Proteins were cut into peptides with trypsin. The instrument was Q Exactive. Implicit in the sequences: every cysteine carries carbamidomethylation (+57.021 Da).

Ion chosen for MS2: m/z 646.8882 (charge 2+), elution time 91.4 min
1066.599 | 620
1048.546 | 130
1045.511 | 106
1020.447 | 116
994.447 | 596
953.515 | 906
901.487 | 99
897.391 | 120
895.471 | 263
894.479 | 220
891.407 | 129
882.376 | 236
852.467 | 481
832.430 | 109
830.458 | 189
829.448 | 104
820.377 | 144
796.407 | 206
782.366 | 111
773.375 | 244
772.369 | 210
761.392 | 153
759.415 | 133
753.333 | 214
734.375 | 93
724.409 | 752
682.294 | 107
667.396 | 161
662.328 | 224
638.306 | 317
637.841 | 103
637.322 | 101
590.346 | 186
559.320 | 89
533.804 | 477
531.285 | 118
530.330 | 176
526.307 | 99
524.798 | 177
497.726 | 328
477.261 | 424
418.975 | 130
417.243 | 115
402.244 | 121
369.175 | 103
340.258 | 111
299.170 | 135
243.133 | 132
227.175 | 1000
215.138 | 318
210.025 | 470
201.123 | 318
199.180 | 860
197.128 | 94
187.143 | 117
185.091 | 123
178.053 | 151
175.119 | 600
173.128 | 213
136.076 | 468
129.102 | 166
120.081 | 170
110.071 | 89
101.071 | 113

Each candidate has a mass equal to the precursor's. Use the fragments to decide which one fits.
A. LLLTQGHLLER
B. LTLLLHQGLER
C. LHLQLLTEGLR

LLLTQGHLLER, labeled A. Matched b and y fragment ions: 12 for A, 5 for B and 2 for C.

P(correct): 99%
What each peak is: y1 = 175.119 | y3 = 417.243 | y4 = 530.330 | y6 = 724.409 | y7 = 852.467 | y8 = 953.515 | y8++ = 477.261 | y9 = 1066.599 | y9++ = 533.804 | y10++ = 590.346 | b2 = 227.175 | b3 = 340.258 | y9-H2O++ = 524.798 | a2 = 199.180 | internal LT-CO = 187.143 | internal LT-H2O = 197.128 | internal LT = 215.138 | internal LE = 243.133 | imm. Q = 101.071 | imm. H = 110.071